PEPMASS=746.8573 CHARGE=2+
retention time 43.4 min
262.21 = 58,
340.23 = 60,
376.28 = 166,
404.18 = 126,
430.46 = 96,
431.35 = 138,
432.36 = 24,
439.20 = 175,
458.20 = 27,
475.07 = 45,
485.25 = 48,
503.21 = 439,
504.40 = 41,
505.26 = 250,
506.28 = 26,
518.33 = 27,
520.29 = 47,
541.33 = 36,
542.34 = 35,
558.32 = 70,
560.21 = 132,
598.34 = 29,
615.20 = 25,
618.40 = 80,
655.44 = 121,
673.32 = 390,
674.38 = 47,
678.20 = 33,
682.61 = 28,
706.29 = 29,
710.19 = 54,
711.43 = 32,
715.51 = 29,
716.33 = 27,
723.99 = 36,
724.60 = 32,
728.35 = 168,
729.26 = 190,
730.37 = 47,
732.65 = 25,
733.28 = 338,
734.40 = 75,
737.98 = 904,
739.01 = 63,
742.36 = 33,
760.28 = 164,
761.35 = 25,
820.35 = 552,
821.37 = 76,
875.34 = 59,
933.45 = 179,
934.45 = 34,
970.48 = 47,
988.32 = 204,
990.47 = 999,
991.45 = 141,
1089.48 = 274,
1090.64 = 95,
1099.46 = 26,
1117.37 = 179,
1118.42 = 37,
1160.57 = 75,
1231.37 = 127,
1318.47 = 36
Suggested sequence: GGM(+15.99)AAVGLSDIENSR
Reliability: 99%
PTMs: oxidation on M3
Chemical formula: C59H101N19O24S
Mass error: +0.9 ppm
Backbone bonds with an ion: 11 of 14
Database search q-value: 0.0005
Stretches of unproven order: G1-A4
Matched peaks: y2 (262.21), y3 (376.28), b5 (404.18), b6-H2O (485.25), b6 (503.21), b6 isotope (504.40), y4 (505.26), y4 isotope (506.28), b7 (560.21), y5 (618.40), b8-H2O (655.44), b8 (673.32), b8 isotope (674.38), y6 (733.28), y6 isotope (734.40), parent-H2O++ (737.98), b9-H2O (742.36), b9 (760.28), b9 isotope (761.35), y7 (820.35), y7 isotope (821.37), b10 (875.34), y8 (933.45), y8 isotope (934.45), b11-H2O (970.48), b11 (988.32), y9 (990.47), y9 isotope (991.45), y10 (1089.48), y10 isotope (1090.64), b12-H2O (1099.46), b12 (1117.37), b12 isotope (1118.42), y11 (1160.57), b14 (1318.47)

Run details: The sample: medium: YCFA medium. Proteins were proteolysed with trypsin. MS/MS fragmentation: CID. Fragment tolerance: 0.5 m/z.